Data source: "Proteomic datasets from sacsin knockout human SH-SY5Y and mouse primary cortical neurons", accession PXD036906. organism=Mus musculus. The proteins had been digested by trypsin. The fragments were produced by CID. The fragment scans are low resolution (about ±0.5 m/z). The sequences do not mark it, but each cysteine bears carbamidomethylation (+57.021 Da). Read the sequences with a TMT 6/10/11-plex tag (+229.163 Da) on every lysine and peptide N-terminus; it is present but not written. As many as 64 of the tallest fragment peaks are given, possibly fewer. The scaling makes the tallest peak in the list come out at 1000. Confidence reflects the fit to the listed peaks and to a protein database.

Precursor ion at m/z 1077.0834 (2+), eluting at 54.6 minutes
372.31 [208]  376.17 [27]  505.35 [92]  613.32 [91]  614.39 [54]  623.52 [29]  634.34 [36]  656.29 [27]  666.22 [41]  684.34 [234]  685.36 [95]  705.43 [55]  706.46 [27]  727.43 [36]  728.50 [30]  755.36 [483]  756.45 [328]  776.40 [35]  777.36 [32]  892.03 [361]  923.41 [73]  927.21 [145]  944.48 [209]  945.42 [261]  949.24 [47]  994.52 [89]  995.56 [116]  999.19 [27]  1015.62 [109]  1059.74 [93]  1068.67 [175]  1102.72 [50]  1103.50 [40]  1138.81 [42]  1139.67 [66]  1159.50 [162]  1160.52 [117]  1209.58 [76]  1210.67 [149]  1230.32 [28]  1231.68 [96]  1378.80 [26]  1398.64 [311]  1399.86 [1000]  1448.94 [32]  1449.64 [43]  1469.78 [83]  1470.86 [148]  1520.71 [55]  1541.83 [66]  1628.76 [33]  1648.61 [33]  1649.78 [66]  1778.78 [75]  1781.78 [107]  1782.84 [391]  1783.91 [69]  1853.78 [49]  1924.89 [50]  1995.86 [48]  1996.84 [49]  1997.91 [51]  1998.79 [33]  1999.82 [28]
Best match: AAPGSAAPAAGSAPAAAEEK 0.99
Share of listed intensity explained: 42%
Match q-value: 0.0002
Neutral mass: 2152.152 Da
Cleavage: one end was not made by the enzyme
Order taken from the database: P3-S5, P8-A9, P14-A15
Peak annotations: y1 376.17 | y2 505.35 | y3 634.34 | y4 705.43 | y5 776.40 | y7 944.48 | y8 1015.62 | y9 1102.72 | y10 1159.50 | y13 1398.64 | y14 1469.78 | y18 1781.78 | y19²⁺ 927.21 | b2 372.31 | b5 613.32 | b6 684.34 | b7 755.36 | b9 923.41 | b10 994.52 | b13 1209.58 | b16 1448.94 | b18 1648.61 | b6-H2O 666.22 | a6 656.29 | a7 727.43 | b6 iso1 685.36 | y4 iso1 706.46 | y10 iso1 1160.52